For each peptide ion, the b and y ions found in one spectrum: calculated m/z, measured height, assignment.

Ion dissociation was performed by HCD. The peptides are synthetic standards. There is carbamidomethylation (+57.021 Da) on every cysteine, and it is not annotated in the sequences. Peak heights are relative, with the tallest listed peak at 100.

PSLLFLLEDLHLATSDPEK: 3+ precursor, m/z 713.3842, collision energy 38
m=147.113;h=23 y(1)
m=185.092;h=52 b(2)
m=276.155;h=15 y(2)
m=298.176;h=50 b(3)
m=373.208;h=100 y(3)
m=411.260;h=13 b(4)
m=488.235;h=8 y(4)
m=499.251;h=4 y(9)++
m=555.793;h=1 y(10)++
m=558.329;h=7 b(5)
m=575.267;h=5 y(5)
m=671.413;h=3 b(6)
m=676.315;h=10 y(6)
m=677.828;h=1 y(12)++
m=734.370;h=2 y(13)++
m=747.352;h=24 y(7)
m=860.436;h=19 y(8)
m=864.446;h=1 y(15)++
m=997.495;h=11 y(9)
m=1028.566;h=2 b(9)
m=1110.579;h=5 y(10)
m=1225.606;h=4 y(11)
m=1354.649;h=5 y(12)
m=1467.733;h=3 y(13)
m=1580.817;h=1 y(14)

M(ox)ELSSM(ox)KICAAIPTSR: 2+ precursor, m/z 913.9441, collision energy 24
m=175.119;h=3 y(1)
m=262.151;h=3 y(2)
m=277.085;h=9 b(2)
m=363.199;h=4 y(3)
m=390.169;h=11 b(3)
m=460.251;h=100 y(4)
m=477.201;h=4 b(4)
m=573.336;h=10 y(5)
m=632.331;h=4 y(11)++
m=644.373;h=5 y(6)
m=715.410;h=6 y(7)
m=719.363;h=9 y(13)++
m=775.905;h=18 y(14)++
m=839.364;h=3 b(7)
m=875.440;h=25 y(8)
m=952.448;h=11 b(8)
m=988.524;h=13 y(9)
m=1116.619;h=9 y(10)
m=1254.553;h=6 b(11)
m=1350.687;h=4 y(12)
m=1367.637;h=24 b(12)
m=1437.719;h=8 y(13)

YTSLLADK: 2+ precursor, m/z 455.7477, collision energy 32
m=147.113;h=24 y(1)
m=262.140;h=37 y(2)
m=265.118;h=22 b(2)
m=333.177;h=54 y(3)
m=352.150;h=2 b(3)
m=446.261;h=43 y(4)
m=559.345;h=17 y(5)
m=646.377;h=100 y(6)
m=747.425;h=57 y(7)

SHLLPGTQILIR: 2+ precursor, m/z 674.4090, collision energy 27
m=175.119;h=2 y(1)
m=225.098;h=37 b(2)
m=338.182;h=63 b(3)
m=451.266;h=37 b(4)
m=630.893;h=3 y(11)++
m=800.499;h=3 y(7)
m=897.552;h=100 y(8)
m=1010.636;h=26 y(9)
m=1123.720;h=22 y(10)

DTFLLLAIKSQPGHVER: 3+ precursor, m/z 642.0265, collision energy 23
m=217.082;h=12 b(2)
m=347.685;h=18 y(6)++
m=364.150;h=29 b(3)
m=477.234;h=29 b(4)
m=519.278;h=12 y(9)++
m=575.820;h=24 y(10)++
m=590.318;h=18 b(5)
m=611.339;h=65 y(11)++
m=667.881;h=100 y(12)++
m=694.363;h=29 y(6)
m=703.403;h=12 b(6)
m=724.423;h=82 y(13)++
m=774.440;h=6 b(7)
m=780.965;h=41 y(14)++
m=854.499;h=24 y(15)++
m=909.454;h=6 y(8)

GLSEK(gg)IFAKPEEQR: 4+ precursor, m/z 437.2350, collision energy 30
m=171.113;h=12 b(2)
m=175.119;h=3 y(1)
m=258.145;h=4 b(3)
m=303.178;h=10 y(2)
m=315.166;h=2 b(5)++
m=329.661;h=22 y(5)++
m=335.510;h=3 y(8)+++
m=393.709;h=16 y(6)++
m=429.227;h=11 y(7)++
m=432.220;h=4 y(3)
m=453.917;h=2 y(10)+++
m=502.762;h=46 y(8)++
m=525.942;h=6 y(12)+++
m=559.304;h=23 y(9)++
m=561.263;h=7 y(4)
m=629.325;h=10 b(5)
m=658.315;h=100 y(5)
m=680.373;h=15 y(10)++
m=742.409;h=1 b(6)
m=786.410;h=8 y(6)
m=857.448;h=9 y(7)
m=1004.516;h=4 y(8)

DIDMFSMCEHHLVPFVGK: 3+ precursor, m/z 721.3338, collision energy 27
m=147.113;h=2 y(1)
m=204.134;h=8 y(2)
m=229.118;h=26 b(2)
m=303.203;h=5 y(3)
m=344.145;h=54 b(3)
m=475.186;h=6 b(4)
m=517.301;h=2 y(9)++
m=547.324;h=40 y(5)
m=581.822;h=1 y(10)++
m=622.254;h=3 b(5)
m=646.392;h=5 y(6)
m=661.837;h=9 y(11)++
m=727.358;h=14 y(12)++
m=758.805;h=1 b(12)++
m=759.476;h=3 y(7)
m=770.874;h=55 y(13)++
m=808.339;h=3 b(13)++
m=844.408;h=70 y(14)++
m=896.535;h=4 y(8)
m=909.928;h=33 y(15)++
m=967.442;h=100 y(16)++
m=1033.594;h=3 y(9)

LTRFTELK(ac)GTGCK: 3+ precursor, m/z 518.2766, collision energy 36
m=147.113;h=16 y(1)
m=186.124;h=1 b(3)++
m=215.139;h=7 b(2)
m=307.143;h=23 y(2)
m=346.673;h=8 y(6)++
m=364.165;h=26 y(3)
m=371.240;h=8 b(3)
m=403.215;h=5 y(7)++
m=465.213;h=18 y(4)
m=522.234;h=100 y(5)
m=619.356;h=8 b(5)
m=669.845;h=3 y(11)++
m=692.340;h=35 y(6)
m=748.399;h=69 b(6)
m=805.424;h=8 y(7)
m=861.483;h=18 b(7)

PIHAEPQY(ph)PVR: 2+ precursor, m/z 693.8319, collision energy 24
m=175.119;h=5 y(1)
m=348.203;h=14 b(3)
m=371.240;h=4 y(3)
m=419.240;h=10 b(4)
m=548.283;h=30 b(5)
m=588.763;h=100 y(9)++
m=614.270;h=2 y(4)
m=645.306;h=11 y(10)++
m=839.381;h=53 y(6)
m=968.424;h=11 y(7)
m=1016.424;h=2 b(8)
m=1039.461;h=28 y(8)
m=1176.520;h=6 y(9)
m=1212.545;h=2 b(10)

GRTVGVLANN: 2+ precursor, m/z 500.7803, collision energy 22
m=133.061;h=72 y(1)
m=214.130;h=3 b(2)
m=247.104;h=100 y(2)
m=285.672;h=2 b(6)++
m=315.178;h=3 b(3)
m=318.141;h=47 y(3)
m=342.214;h=24 b(7)++
m=377.732;h=43 b(8)++
m=414.246;h=12 b(4)
m=431.225;h=48 y(4)
m=434.754;h=21 b(9)++
m=471.267;h=5 b(5)
m=530.293;h=1 y(5)
m=570.336;h=96 b(6)
m=587.315;h=4 y(6)
m=683.420;h=89 b(7)
m=754.457;h=77 b(8)
m=868.500;h=40 b(9)

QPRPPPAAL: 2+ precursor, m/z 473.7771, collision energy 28
m=132.102;h=100 y(1)
m=203.139;h=79 y(2)
m=240.140;h=9 b(4)++
m=288.666;h=11 b(5)++
m=382.220;h=9 b(3)
m=408.230;h=26 b(8)++
m=468.282;h=6 y(5)
m=565.334;h=24 y(6)
m=721.436;h=6 y(7)
m=744.415;h=70 b(7)
m=815.452;h=55 b(8)

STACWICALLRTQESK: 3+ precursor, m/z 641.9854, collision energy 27
m=147.113;h=11 y(1)
m=189.087;h=25 b(2)
m=234.145;h=14 y(2)
m=260.124;h=3 b(3)
m=363.187;h=2 y(3)
m=420.155;h=7 b(4)
m=431.243;h=2 y(7)++
m=491.246;h=2 y(4)
m=523.304;h=3 y(9)++
m=603.319;h=29 y(10)++
m=606.234;h=3 b(5)
m=659.861;h=55 y(11)++
m=748.395;h=3 y(6)
m=752.901;h=93 y(12)++
m=832.916;h=84 y(13)++
m=861.479;h=2 y(7)
m=868.435;h=100 y(14)++
m=918.958;h=2 y(15)++
m=974.563;h=2 y(8)
m=1045.600;h=3 y(9)
m=1205.631;h=5 y(10)
m=1318.715;h=2 y(11)